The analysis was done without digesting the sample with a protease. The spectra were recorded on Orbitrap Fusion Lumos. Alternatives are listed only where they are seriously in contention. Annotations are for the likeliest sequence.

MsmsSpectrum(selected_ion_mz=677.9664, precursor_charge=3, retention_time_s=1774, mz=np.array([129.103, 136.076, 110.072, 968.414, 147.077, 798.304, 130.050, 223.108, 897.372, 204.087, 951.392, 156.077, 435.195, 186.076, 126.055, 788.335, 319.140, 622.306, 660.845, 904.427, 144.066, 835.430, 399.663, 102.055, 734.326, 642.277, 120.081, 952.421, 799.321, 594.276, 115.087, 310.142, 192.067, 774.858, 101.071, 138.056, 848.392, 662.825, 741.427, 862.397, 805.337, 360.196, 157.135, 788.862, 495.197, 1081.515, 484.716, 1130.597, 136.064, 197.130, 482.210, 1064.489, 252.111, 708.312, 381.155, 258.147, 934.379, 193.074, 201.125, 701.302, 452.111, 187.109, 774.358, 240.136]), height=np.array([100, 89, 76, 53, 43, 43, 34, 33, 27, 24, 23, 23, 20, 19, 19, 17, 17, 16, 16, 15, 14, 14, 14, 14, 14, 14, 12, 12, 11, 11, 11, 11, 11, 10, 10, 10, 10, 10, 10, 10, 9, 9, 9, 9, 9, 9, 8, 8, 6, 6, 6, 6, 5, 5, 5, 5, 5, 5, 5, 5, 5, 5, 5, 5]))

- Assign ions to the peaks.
  147.077 y(1); 310.142 y(2); 594.276 y(4); 708.312 y(5); 951.392 y(7); 1064.489 y(8); 798.304 b(6); 399.663 b(6)^2+; 897.372 b(7); 968.414 b(8); 484.716 b(8)^2+; 1081.515 b(9); 788.335 b(13)^2+; 130.050 y(1)-NH3; 934.379 y(7)-NH3; 223.108 a(2); 252.111 int. NH; 381.155 int. ENH; 495.197 int. NENH; 101.071 Imm-Q; 102.055 Imm-E; 110.072 Imm-H; 120.081 Imm-F; 136.076 Imm-Y

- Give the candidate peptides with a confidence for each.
  * SYM(ox)REDVALNENHFYQ [99%]

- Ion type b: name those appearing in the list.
  b6, b7, b8, b9 and b13.

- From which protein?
  Allergen Cr-PI (LOC103514781, A0A1S4EI64), residues 221 to 236.

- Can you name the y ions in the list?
  y1, y2, y4, y5, y7 and y8.

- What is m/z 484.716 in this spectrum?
  Assignment for m/z 484.716: b(8)^2+, i.e. the first 8 residues (SYMREDVA), charge 2+.